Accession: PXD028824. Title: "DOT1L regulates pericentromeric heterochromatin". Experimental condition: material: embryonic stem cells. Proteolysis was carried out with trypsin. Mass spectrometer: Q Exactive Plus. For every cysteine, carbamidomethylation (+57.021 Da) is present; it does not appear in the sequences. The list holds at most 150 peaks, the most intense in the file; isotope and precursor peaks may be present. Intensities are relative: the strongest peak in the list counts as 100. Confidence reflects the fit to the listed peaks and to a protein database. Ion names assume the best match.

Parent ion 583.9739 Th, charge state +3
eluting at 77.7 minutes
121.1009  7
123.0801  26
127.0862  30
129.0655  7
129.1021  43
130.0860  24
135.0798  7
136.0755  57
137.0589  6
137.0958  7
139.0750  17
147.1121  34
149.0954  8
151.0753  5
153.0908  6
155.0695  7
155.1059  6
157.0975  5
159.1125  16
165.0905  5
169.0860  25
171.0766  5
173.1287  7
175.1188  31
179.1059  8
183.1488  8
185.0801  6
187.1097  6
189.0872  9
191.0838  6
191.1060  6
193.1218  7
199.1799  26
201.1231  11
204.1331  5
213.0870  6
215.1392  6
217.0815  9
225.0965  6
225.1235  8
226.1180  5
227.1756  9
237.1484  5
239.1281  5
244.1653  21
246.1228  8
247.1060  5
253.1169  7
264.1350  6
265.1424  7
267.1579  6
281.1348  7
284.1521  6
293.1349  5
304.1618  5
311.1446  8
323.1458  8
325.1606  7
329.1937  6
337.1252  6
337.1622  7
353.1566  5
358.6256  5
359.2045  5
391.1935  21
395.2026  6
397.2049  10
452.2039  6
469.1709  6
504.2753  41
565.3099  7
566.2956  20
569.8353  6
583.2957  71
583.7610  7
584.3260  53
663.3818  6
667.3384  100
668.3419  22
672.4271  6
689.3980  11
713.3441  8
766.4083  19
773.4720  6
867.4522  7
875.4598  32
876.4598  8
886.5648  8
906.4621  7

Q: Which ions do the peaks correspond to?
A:
* 175.1188 = y1
* 304.1618 = y2
* 391.1935 = y3
* 504.2753 = y4
* 667.3384 = y5
* 766.4083 = y6
* 867.4522 = y7
* 227.1756 = b2
* 713.3441 = b6
* 906.4621 = y8-H2O
* 199.1799 = a2
* 136.0755 = imm. Y
* 668.3419 = y5 13C

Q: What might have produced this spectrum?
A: LLQNEDLGTVYLSER (confidence 99%)

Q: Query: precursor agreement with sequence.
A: The calculated value is m/z 583.9721, and the resulting error is +3.1 ppm.

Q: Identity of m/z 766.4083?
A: The m/z 766.4083 peak is y6, meaning the last 6 residues (VYLSER), charge 1+.

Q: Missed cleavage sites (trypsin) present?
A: Missed sites: 0.

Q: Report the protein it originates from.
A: Pre-rRNA-processing protein TSR1 homolog (Tsr1, Q5SWD9), residues 102 to 116.